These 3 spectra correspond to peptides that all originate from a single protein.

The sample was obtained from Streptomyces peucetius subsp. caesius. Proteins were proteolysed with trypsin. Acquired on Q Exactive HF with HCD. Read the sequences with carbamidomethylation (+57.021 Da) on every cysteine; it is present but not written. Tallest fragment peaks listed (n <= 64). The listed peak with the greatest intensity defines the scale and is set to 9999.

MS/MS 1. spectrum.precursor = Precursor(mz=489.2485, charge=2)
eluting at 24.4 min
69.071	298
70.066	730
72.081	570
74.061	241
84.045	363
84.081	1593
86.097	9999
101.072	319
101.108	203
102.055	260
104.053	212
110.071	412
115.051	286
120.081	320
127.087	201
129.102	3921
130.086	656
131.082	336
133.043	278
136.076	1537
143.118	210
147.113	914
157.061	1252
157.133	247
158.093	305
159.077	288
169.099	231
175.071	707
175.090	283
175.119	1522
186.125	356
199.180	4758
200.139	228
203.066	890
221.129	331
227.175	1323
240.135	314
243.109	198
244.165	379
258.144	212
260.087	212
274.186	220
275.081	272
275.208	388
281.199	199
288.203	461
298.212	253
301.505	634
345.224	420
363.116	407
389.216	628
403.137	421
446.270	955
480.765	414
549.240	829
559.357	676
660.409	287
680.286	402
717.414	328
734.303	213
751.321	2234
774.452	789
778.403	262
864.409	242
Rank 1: IIAMCNQK
Est. probability: 0.99
Could also be: n/a
Ions assigned: imm(Q-NH3) (84.045); imm(K-NH3) (84.081); imm(L/I) (86.097); imm(Q) (101.072); imm(K) (101.108); imm(M) (104.053); y1-H2O (129.102); y1-NH3 (130.086); imm(C(cam)) (133.043); y1 (147.113); a2 (199.180); b2 (227.175); int NQ (243.109); y2-NH3 (258.144); int CN (275.081); b3 (298.212); int AMC (363.116); y3 (389.216); int CNQ (403.137); y4 (549.240); y5 (680.286); y6 (751.321); y7 (864.409)
Probable second peptide in the scan: SDGGTLTAVR (2+, m/z 488.76): y1 (175.119); b2 (203.066); b3 (260.087); y2 (274.186); y3 (345.224); y4 (446.270); y5 (559.357); y6 (660.409); y8 (774.452)

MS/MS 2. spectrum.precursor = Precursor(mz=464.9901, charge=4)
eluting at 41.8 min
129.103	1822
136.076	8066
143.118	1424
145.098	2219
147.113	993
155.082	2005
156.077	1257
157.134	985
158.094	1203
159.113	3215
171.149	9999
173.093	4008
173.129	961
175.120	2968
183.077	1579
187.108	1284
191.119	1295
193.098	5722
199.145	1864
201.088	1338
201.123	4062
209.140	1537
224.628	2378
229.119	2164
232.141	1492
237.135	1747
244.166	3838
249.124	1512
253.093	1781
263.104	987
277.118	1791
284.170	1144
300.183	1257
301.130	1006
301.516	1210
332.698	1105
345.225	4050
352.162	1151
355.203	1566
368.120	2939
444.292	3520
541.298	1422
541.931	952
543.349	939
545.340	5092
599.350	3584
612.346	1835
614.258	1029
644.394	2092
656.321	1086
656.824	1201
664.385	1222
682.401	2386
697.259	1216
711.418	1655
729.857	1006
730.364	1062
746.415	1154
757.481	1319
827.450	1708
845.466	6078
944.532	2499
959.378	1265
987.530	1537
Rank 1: VVEAFDDHVYHTVIGR
Est. probability: 0.99
Could also be: n/a
Ions assigned: imm(Y) (136.076); y1-NH3 (158.094); a2 (171.149); int EA-CO (173.093); int TV-CO (173.129); y1 (175.120); int EA-H2O (183.077); b2 (199.145); int EA (201.088); int TV (201.123); int HV-CO (209.140); int VE (229.119); y2 (232.141); int HV (237.135); int DH (253.093); int FD (263.104); int YH (301.130); y6-H2O++ (332.698); y3 (345.225); int DHV (352.162); int DDH (368.120); y4 (444.292); y9++ (541.298); y5 (545.340); y11++ (656.321); y11++ 13C (656.824); y6-H2O (664.385); y6 (682.401); y12++ (729.857); y12++ 13C (730.364); y7-H2O (827.450); y7 (845.466); y8 (944.532)

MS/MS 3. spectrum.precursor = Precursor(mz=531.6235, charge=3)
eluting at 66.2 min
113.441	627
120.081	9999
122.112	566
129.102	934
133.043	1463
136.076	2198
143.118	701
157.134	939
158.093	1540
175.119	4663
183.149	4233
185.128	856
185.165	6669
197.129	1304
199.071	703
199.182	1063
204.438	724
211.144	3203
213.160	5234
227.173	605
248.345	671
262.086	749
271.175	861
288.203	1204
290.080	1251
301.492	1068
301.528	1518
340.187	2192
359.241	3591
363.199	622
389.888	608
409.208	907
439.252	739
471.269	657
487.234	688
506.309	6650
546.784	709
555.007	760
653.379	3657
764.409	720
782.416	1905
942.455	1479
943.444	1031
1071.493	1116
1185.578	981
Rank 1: VIVPLECEFFALR
Est. probability: 0.99
Could also be: n/a
Ions assigned: imm(F) (120.081); imm(C(cam)) (133.043); int AL-CO (157.134); y1-NH3 (158.093); y1 (175.119); int PL-CO (183.149); int AL (185.128); a2 (185.165); int VP (197.129); int PL (211.144); b2 (213.160); int EC-CO (262.086); y2-NH3 (271.175); y2 (288.203); int EC (290.080); int PLE (340.187); y3 (359.241); int VPLE (439.252); y4 (506.309); y5 (653.379); y6-H2O (764.409); y6 (782.416); y7 (942.455); y8 (1071.493)

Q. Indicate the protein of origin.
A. ParA family protein (OGH68_07655, A0ABY6IHD8).

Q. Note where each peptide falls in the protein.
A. IIAMCNQK (129-136), VIVPLECEFFALR (270-282), VVEAFDDHVYHTVIGR (326-341).

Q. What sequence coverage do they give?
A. 37 of the 382 residues, or 10%.